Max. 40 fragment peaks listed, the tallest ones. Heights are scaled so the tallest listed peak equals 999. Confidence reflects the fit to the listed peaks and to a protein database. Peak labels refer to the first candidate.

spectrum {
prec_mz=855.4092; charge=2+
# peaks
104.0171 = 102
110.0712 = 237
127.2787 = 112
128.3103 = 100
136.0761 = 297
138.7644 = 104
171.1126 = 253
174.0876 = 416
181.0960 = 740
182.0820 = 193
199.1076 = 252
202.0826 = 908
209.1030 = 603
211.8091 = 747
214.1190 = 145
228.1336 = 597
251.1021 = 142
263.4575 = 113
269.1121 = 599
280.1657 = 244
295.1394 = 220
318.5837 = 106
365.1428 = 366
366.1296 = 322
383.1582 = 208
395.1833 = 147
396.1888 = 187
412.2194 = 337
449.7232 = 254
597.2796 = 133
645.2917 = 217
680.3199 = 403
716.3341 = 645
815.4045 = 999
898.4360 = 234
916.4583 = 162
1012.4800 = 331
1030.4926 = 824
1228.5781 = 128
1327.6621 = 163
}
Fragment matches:
b8 815.4045
internal NS 202.0826
b10 1030.4926
internal PT-H2O 181.0960
b7 716.3341
b2 209.1030
y2 269.1121
internal NS-CO 174.0876
y6 680.3199
y3-H2O 365.1428
internal VTNP 412.2194
b10-H2O 1012.4800
y3-NH3 366.1296
imm. Y 136.0761
b9-H2O²⁺ 449.7232
internal AV 171.1126
internal PT 199.1076
imm. H 110.0712
b9-H2O 898.4360
b6 645.2917
y3 383.1582
y1 182.0820
b13 1327.6621
b9 916.4583
internal VN 214.1190
y2-H2O 251.1021
b12 1228.5781
Proposed peptide: HATSFTAVTNPTVNSY
Match probability: 99%
PTMs: none; Intensity explained: 78%; Backbone bonds with an ion: 10 of 15; Organism: Bacillus subtilis; Neutral mass: 1708.804 Da; Stretches of unproven order: H1-A2, T3-T6, P11-T12

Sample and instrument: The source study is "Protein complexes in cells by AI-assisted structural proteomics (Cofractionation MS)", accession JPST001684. Sample species: Bacillus subtilis subsp. subtilis str. 168. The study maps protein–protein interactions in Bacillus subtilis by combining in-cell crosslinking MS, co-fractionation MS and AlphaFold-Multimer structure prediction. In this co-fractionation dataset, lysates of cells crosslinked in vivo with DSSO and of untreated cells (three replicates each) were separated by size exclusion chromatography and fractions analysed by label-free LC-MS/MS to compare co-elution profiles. The sample: strain: 168. Enzyme used for proteolysis: trypsin. Analysis was carried out on Q Exactive.